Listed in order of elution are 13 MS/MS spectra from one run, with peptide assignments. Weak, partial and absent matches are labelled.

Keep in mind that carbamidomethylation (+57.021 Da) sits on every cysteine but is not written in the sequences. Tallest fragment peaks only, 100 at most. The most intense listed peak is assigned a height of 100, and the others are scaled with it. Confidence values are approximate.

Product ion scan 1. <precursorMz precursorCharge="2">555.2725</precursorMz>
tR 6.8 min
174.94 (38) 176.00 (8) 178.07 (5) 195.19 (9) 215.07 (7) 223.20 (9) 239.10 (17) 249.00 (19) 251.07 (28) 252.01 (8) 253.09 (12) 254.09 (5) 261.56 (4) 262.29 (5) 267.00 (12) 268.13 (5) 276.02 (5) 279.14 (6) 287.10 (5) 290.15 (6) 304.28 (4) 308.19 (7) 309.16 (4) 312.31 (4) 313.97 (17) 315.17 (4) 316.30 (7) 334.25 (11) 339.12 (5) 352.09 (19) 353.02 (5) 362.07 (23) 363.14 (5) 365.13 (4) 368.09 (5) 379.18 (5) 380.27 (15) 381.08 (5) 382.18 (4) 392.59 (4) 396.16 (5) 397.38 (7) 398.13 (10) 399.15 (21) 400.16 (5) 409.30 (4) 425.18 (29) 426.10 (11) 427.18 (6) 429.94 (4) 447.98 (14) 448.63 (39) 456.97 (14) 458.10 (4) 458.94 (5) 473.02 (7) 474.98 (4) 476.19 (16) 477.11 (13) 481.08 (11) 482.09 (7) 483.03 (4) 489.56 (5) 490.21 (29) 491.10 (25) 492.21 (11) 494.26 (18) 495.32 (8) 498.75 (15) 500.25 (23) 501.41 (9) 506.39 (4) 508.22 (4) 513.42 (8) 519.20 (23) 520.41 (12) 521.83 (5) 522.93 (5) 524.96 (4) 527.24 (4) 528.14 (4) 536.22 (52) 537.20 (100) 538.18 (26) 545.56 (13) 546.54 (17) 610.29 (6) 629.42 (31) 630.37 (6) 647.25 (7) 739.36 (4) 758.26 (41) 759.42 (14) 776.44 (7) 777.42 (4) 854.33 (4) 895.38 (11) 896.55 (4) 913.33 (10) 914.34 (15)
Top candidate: ITHEETHSR
Confidence in the match: 99%
Marked peaks:
mz,ion
174.94,y1
215.07,b2
334.25,b3-H2O
352.09,b3
353.02,b3 M+1
399.15,y3
400.16,y3 M+1
448.63,y7++
481.08,b4
498.75,y8++
500.25,y4
501.41,y4 M+1
546.54,parent-H2O++
610.29,b5
629.42,y5
630.37,y5 M+1
758.26,y6
759.42,y6 M+1
895.38,y7
896.55,y7 M+1

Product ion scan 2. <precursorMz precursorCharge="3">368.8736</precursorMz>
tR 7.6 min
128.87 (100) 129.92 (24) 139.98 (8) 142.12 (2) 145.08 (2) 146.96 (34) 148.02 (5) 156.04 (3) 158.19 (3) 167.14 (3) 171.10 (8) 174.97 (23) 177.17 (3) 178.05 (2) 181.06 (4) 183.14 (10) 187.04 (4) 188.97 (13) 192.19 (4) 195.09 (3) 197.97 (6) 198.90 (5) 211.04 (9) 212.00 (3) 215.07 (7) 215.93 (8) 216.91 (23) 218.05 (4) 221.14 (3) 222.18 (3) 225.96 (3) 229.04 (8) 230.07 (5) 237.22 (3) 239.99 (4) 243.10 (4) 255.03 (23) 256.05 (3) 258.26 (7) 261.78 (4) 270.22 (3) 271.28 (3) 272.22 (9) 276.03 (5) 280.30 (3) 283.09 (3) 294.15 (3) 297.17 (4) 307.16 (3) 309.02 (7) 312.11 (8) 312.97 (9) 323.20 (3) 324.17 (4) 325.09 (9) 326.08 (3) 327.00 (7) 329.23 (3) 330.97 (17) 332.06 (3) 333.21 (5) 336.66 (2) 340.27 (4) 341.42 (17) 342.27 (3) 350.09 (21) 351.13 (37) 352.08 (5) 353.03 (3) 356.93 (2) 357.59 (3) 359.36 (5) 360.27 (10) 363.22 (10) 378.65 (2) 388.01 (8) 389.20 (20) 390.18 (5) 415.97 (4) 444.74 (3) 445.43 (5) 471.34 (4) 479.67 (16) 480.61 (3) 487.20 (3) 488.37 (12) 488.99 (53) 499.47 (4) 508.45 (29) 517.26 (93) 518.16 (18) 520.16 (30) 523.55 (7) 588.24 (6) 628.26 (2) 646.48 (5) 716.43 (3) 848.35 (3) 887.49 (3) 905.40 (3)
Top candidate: AGSDRTKLEK
Confidence in the match: 99%
Marked peaks:
mz,ion
128.87,b2
146.96,y1
197.97,b3-H2O
215.93,b3
276.03,y2
312.97,b4-H2O
330.97,b4
350.09,b7-NH3++ or b7-H2O++
388.01,y6++
389.20,y3
390.18,y3 M+1
479.67,b9++ or y8-H2O++
488.99,y8++
517.26,y4
518.16,y4 M+1
588.24,b6

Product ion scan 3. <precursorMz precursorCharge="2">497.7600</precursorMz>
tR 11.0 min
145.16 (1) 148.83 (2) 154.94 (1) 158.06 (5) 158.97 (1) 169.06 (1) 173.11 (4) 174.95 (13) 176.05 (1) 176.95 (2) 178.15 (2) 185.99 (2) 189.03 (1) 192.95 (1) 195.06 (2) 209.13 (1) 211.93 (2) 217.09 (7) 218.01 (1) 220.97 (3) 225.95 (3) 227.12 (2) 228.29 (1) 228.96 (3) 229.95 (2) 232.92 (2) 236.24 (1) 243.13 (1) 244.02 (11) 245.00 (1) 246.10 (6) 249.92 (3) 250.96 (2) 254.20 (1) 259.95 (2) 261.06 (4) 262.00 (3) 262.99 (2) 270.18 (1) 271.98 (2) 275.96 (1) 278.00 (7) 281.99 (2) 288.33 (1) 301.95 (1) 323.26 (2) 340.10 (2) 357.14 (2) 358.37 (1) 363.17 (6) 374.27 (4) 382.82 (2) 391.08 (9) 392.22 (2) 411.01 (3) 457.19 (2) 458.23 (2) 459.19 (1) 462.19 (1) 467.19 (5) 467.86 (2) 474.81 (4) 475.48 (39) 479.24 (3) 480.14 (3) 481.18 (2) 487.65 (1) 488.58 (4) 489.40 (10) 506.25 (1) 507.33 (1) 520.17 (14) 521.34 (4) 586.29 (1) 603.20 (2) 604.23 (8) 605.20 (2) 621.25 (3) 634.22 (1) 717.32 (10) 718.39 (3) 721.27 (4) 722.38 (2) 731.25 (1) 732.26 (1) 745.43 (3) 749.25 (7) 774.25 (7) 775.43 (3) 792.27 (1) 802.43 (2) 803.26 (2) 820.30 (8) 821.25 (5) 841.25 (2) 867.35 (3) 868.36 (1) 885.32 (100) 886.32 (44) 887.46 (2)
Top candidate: YVSRDQAR
Confidence in the match: 90%
Marked peaks:
mz,ion
158.06,y1-NH3
174.95,y1
246.10,y2
357.14,y3-NH3
374.27,y3
604.23,b5-NH3
605.20,b5-NH3 M+1
621.25,b5
749.25,b6
802.43,b7-H2O
820.30,b7
821.25,b7 M+1

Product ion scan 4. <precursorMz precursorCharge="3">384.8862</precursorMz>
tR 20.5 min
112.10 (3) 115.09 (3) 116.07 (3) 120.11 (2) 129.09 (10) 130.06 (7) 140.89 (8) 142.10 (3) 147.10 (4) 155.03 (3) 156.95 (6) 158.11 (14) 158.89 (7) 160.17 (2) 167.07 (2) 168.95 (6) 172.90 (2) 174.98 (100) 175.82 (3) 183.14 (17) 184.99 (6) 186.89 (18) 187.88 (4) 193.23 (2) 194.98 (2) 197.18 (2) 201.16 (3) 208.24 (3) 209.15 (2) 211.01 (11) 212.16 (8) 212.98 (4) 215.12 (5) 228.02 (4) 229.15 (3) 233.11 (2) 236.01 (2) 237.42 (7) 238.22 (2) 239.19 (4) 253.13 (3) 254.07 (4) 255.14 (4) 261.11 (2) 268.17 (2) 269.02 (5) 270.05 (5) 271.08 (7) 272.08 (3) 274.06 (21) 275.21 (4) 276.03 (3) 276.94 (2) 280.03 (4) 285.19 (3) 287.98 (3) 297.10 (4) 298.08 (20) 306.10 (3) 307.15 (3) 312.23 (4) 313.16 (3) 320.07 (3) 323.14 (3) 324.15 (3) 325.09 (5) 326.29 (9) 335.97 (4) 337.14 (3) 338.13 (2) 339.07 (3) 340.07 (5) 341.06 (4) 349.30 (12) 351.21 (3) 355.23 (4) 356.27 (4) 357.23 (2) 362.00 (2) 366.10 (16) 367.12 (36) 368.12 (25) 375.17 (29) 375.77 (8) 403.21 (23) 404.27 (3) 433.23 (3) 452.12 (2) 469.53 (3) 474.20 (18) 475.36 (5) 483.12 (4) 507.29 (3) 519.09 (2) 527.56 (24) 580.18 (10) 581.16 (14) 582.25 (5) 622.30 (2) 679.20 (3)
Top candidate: [-17.0265]-QVIGQVAADLR
Confidence in the match: 99%
Marked peaks:
mz,ion
158.11,y1-NH3
174.98,y1
183.14,a2
211.01,b2
324.15,b3
367.12,b8-H2O++
375.77,b8++
403.21,y3
404.27,y3 M+1
474.20,y4
475.36,y4 M+1

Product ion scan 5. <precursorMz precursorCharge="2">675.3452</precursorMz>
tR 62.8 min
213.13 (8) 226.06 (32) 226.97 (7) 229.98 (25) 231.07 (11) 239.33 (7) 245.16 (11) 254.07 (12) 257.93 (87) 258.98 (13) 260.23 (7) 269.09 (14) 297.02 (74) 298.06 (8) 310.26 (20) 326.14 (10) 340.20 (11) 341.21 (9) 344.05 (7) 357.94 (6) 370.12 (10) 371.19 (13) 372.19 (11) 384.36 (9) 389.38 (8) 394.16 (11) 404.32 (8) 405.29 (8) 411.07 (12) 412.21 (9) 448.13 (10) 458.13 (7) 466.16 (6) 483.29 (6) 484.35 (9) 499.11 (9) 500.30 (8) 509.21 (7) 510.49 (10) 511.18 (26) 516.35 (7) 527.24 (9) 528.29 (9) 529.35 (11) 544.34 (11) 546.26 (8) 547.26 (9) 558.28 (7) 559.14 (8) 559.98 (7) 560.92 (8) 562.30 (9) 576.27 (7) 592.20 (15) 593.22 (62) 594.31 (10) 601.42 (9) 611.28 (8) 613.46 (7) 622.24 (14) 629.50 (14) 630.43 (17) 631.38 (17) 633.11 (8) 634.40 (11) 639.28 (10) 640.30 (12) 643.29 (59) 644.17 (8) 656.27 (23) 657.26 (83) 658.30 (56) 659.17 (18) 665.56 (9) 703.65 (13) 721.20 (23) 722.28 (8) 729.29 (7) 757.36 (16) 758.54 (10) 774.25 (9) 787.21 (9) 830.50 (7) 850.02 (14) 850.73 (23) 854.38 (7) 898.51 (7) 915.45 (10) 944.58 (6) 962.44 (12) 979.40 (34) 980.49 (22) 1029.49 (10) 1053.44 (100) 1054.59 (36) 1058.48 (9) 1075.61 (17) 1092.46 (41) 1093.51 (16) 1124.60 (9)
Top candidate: AWLEEEM[+15.9949]GIKK
Confidence in the match: 99%
Marked peaks:
mz,ion
229.98,a2
257.93,b2
297.02,y5++
370.12,y3-H2O
371.19,b3
592.20,y5
611.28,b5-H2O
721.20,y6
722.28,y6 M+1
962.44,b8 or y8-NH3
979.40,y8
980.49,y8 M+1
1092.46,y9
1093.51,y9 M+1

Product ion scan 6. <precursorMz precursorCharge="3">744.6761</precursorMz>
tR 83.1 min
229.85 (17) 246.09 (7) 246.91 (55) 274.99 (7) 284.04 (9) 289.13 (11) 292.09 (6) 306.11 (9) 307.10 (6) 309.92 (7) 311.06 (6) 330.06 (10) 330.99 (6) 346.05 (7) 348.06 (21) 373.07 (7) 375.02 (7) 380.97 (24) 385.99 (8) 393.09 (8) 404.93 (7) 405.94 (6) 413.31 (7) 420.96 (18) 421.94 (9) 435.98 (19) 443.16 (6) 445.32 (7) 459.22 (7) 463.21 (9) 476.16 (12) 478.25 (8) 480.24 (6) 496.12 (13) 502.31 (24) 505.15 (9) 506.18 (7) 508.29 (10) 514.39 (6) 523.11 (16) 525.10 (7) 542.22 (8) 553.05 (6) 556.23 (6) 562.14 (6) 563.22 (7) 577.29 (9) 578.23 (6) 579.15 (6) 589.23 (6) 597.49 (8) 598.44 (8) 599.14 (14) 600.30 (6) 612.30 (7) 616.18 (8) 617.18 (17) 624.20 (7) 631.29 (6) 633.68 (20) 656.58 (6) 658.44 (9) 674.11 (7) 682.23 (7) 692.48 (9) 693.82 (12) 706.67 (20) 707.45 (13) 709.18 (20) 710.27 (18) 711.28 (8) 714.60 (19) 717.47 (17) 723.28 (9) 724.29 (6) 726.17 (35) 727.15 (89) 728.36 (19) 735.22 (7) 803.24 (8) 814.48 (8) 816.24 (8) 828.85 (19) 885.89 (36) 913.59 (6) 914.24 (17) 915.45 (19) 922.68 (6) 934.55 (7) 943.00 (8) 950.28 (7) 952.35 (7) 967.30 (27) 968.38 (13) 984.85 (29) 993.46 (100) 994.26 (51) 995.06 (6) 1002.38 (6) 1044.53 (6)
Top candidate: VM[+15.9949]TDNGWFAARPSGTEDAYK
Confidence in the match: 99%
Marked peaks:
mz,ion
246.91,b2
292.09,y2-H2O
330.06,b3-H2O
348.06,b3
380.97,y3
496.12,y4
562.14,y10++
633.68,y12++ or b11++
706.67,y13++
709.18,y6-NH3
726.17,y6
885.89,y16++
943.00,y17++
967.30,y9 or b8
993.46,y18++

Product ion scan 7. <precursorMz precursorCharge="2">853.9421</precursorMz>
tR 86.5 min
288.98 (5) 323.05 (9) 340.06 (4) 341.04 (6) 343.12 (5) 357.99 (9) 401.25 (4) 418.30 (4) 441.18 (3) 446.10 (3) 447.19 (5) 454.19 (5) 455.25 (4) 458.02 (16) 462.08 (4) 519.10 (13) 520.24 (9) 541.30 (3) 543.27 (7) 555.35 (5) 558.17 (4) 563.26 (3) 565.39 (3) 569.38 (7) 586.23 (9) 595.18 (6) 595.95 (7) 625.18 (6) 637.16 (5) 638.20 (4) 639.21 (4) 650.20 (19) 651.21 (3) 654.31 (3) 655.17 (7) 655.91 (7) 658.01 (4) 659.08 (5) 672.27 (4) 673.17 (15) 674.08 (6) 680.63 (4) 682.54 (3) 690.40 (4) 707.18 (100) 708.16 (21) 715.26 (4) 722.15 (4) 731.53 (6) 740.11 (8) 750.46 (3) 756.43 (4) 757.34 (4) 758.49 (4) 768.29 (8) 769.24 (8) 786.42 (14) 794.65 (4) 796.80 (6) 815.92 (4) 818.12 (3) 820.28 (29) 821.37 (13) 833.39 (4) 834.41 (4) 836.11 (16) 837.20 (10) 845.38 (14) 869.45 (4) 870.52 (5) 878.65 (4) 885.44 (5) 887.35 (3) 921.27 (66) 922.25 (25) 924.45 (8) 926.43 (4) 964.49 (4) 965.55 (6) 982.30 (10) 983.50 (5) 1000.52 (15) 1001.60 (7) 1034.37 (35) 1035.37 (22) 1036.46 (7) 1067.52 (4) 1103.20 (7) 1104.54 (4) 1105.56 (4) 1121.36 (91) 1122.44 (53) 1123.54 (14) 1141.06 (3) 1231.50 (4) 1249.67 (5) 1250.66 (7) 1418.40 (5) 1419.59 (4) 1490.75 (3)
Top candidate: DINDKSLTLGMTEAAK
Confidence in the match: 99%
Marked peaks:
mz,ion
288.98,y3
343.12,b3
458.02,b4
519.10,y5
558.17,a5
586.23,b5
625.18,y12++
650.20,y6
651.21,y6 M+1
655.17,b6-H2O
673.17,b6
674.08,b6 M+1
707.18,y7
708.16,y7 M+1
740.11,y14++
768.29,b7-H2O
786.42,b7
820.28,y8
821.37,y8 M+1
887.35,b8
921.27,y9
922.25,y9 M+1
982.30,b9-H2O
1000.52,b9
1001.60,b9 M+1
1034.37,y10
1035.37,y10 M+1
1121.36,y11
1122.44,y11 M+1
1231.50,y12-H2O

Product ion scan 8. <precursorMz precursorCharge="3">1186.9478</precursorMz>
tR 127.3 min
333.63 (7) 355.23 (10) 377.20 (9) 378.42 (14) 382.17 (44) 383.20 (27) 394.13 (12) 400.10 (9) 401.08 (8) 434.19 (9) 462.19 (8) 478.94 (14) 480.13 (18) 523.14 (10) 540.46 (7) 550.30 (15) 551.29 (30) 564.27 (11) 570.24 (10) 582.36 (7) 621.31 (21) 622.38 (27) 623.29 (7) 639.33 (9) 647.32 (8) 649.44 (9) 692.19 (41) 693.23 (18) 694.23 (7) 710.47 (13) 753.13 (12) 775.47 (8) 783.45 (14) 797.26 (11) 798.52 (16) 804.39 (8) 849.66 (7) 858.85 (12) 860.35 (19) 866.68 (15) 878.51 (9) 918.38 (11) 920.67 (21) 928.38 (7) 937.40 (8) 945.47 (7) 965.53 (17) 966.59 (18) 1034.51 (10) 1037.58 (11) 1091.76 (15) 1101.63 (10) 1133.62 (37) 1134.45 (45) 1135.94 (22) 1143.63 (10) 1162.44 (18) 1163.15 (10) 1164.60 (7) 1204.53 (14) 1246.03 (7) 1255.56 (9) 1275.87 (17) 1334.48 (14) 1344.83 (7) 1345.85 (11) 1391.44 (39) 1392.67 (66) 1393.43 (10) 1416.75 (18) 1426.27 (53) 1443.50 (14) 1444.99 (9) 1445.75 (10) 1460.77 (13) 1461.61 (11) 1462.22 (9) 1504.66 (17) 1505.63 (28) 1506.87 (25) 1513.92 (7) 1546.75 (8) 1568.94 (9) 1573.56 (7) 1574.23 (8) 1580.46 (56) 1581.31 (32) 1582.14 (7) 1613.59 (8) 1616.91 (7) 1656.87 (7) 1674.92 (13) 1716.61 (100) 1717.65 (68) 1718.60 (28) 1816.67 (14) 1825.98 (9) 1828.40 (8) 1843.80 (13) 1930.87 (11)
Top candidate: QEAAPAAAPAPAAGVKEVNVPDIGGDEVEVTEVMVK
Confidence in the match: 90%
Marked peaks:
mz,ion
377.20,y3
400.10,b4
480.13,b5-NH3
639.33,y11++ or b7
692.19,b8-H2O
693.23,b8-H2O M+1
858.85,y16++
860.35,b10-H2O
965.53,y18++
1134.45,y21-H2O++
1143.63,y21++
1162.44,y10
1255.56,b15-H2O
1334.48,y12
1391.44,y13
1460.77,y29++
1504.66,y14
1580.46,y32++
1716.61,y16
1717.65,y16 M+1

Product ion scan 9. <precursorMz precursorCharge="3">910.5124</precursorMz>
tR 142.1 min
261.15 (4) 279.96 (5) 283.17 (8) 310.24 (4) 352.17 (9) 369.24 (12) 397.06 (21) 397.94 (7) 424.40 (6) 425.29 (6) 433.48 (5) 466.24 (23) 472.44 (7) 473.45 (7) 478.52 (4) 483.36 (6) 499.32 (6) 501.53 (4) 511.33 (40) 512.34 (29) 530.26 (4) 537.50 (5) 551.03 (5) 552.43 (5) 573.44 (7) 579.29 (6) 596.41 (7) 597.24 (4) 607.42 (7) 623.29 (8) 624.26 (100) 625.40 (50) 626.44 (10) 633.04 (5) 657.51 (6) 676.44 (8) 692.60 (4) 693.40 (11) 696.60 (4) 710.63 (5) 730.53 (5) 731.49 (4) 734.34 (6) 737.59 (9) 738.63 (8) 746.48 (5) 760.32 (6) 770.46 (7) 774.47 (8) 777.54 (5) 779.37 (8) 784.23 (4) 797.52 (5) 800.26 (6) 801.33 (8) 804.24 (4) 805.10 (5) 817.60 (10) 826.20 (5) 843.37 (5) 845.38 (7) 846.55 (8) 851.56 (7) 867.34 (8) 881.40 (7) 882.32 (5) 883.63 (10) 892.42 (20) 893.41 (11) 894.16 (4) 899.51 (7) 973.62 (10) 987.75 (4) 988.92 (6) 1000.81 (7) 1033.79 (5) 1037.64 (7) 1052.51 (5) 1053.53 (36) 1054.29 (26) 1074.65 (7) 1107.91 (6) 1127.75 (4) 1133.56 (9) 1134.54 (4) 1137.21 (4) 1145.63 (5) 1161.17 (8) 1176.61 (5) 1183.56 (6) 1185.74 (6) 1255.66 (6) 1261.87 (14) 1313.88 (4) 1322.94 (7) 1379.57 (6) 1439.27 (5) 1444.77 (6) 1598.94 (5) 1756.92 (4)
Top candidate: [-17.0265]-QWVNLPLVLHGASGLSTKDIQQTIK
Confidence in the match: 90%
Marked peaks:
mz,ion
369.24,a3
397.06,b3
397.94,b3 M+1
511.33,b4
624.26,b5
625.40,b5 M+1
693.40,a6
730.53,y6
817.60,b7-NH3
845.38,y7
973.62,y8
1053.53,y20++
1074.65,y9
1183.56,b10
1756.92,b17

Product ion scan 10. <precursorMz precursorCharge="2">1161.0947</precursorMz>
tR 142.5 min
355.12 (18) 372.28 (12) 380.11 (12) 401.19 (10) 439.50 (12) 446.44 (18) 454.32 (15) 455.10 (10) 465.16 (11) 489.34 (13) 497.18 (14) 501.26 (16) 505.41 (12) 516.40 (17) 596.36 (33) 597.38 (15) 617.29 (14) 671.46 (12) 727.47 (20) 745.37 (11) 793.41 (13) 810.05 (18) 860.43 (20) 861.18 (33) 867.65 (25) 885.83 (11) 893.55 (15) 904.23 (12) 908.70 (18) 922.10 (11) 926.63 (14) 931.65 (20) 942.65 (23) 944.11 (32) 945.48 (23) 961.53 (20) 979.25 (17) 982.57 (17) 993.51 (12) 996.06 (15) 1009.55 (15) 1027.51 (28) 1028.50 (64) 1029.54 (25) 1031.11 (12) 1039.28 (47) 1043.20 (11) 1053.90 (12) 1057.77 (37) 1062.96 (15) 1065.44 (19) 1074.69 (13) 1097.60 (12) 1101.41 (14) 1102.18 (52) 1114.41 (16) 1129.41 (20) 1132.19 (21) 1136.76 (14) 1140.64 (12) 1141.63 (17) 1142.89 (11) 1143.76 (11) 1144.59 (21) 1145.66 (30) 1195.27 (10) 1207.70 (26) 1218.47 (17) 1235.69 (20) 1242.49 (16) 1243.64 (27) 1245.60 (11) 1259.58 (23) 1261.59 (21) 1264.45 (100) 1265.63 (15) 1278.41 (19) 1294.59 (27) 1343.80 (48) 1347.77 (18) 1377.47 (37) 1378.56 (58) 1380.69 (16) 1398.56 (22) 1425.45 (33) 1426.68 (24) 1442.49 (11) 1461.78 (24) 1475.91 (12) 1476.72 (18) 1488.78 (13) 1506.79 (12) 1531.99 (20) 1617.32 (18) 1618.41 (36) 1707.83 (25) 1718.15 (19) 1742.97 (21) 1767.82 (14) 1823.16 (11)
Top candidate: ETAQAISNELGFTVRDDLGAIT
Confidence in the match: 90%
Marked peaks:
mz,ion
501.26,b5
596.36,b6-H2O
860.43,y8
944.11,b9
1057.77,b10
1114.41,b11
1207.70,y11
1243.64,b12-H2O
1261.59,b12
1264.45,y12
1265.63,y12 M+1
1377.47,y13
1461.78,b14
1488.78,y14-H2O
1506.79,y14
1707.83,y16

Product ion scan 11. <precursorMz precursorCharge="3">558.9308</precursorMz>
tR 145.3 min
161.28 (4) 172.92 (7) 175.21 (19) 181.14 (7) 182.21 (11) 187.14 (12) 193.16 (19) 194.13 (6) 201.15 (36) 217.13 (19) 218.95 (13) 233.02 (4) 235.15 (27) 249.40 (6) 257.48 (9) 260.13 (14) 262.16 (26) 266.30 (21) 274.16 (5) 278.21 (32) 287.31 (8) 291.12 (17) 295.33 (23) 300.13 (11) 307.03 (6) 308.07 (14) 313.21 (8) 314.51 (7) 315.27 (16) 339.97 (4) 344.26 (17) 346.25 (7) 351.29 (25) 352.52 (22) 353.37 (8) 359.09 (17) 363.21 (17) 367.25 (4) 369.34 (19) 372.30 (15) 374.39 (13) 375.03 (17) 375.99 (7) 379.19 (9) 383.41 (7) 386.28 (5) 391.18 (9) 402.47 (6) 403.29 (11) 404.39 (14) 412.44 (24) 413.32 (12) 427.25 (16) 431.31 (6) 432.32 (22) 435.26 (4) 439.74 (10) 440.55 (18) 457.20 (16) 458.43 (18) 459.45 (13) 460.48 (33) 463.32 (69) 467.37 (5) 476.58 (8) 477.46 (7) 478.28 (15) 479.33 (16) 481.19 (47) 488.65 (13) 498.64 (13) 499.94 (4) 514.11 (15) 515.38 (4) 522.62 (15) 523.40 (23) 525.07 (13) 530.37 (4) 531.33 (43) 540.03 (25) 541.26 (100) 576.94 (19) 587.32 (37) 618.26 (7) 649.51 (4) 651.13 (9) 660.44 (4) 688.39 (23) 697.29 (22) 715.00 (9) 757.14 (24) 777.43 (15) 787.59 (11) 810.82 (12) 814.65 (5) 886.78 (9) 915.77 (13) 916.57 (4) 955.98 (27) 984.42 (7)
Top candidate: YSTEMM[+15.9949]NVISAGLDK
Confidence in the match: 50%
Also possible: YSTEM[+15.9949]MNVISAGLDK (35%)
Marked peaks for the first candidate:
mz,ion
262.16,y2
432.32,y4
463.32,b4-H2O
481.19,b4
651.13,b12++

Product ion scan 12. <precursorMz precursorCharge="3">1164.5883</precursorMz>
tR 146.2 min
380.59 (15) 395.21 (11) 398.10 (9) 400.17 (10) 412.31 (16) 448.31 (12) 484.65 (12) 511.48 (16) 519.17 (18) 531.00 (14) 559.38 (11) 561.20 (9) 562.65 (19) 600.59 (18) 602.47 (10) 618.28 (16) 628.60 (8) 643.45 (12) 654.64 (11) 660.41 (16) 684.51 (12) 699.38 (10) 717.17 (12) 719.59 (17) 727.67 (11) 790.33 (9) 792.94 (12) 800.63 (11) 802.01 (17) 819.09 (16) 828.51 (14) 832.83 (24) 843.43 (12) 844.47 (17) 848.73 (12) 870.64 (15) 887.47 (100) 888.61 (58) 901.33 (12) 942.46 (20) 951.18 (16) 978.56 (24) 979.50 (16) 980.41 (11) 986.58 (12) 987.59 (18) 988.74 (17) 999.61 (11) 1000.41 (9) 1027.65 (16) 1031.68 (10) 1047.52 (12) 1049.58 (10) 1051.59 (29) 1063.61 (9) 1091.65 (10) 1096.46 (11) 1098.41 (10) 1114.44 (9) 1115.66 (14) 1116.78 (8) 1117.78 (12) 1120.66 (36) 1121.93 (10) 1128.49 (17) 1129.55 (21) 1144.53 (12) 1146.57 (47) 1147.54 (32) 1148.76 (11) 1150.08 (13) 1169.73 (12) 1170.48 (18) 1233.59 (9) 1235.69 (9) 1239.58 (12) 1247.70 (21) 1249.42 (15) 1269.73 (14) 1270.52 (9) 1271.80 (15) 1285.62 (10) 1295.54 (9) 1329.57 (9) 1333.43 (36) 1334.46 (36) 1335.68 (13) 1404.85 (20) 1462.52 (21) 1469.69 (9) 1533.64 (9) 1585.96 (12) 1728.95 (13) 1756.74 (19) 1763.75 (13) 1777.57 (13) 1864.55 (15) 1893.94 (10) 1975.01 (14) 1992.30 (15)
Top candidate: INVFDRSM[+15.9949]SPAVEKAIMASDLGLNPNSAGSDIR
Confidence in the match: 90%
Marked peaks:
mz,ion
618.28,y6
819.09,y8
887.47,y26+++
1120.66,y22-H2O++
1129.55,y22++
1146.57,b21++
1295.54,y13-H2O
1333.43,b12
1334.46,b12 M+1
1462.52,b13

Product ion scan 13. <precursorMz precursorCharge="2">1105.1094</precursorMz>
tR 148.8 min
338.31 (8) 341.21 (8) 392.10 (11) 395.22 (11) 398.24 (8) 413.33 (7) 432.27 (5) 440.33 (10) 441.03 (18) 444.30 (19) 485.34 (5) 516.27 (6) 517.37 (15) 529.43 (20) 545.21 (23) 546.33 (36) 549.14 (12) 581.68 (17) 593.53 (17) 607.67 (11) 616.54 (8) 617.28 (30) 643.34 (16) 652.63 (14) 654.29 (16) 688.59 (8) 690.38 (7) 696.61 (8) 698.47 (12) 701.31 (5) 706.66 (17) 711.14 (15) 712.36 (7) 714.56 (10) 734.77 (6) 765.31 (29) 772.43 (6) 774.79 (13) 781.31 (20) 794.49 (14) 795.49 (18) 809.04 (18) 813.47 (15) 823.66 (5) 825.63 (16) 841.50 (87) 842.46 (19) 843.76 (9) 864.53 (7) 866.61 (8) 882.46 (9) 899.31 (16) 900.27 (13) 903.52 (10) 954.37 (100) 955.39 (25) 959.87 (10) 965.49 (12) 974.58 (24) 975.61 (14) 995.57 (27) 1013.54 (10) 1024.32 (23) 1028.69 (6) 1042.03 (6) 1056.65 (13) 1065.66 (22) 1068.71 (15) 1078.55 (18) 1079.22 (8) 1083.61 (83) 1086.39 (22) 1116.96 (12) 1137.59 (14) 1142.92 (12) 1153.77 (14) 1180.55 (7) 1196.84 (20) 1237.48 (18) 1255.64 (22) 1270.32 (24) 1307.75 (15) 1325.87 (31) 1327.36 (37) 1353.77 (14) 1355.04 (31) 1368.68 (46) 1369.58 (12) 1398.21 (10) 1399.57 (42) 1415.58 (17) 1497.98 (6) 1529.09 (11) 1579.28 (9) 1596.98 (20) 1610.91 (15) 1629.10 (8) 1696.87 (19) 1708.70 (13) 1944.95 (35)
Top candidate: ELGLAVETAEIELPELDVLR
Confidence in the match: 90%
Marked peaks:
mz,ion
395.22,b4-H2O
413.33,b4
485.34,y4-NH3
712.36,b7
795.49,b8-H2O
813.47,b8
841.50,y7
842.46,y7 M+1
954.37,y8
955.39,y8 M+1
995.57,b10-H2O
1013.54,b10
1065.66,y9-H2O
1083.61,y9
1255.64,b12
1307.75,y11-H2O
1325.87,y11
1368.68,b13
1369.58,b13 M+1
1497.98,y13

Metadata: Material from Escherichia coli was analysed. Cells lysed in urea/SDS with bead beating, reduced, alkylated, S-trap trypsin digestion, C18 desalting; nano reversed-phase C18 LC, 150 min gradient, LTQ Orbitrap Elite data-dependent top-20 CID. Sample details: material: cells. Digestion: trypsin. Fragmentation by CID; spectra measured on LTQ Orbitrap Elite. The fragment scans are low resolution (about ±0.5 m/z).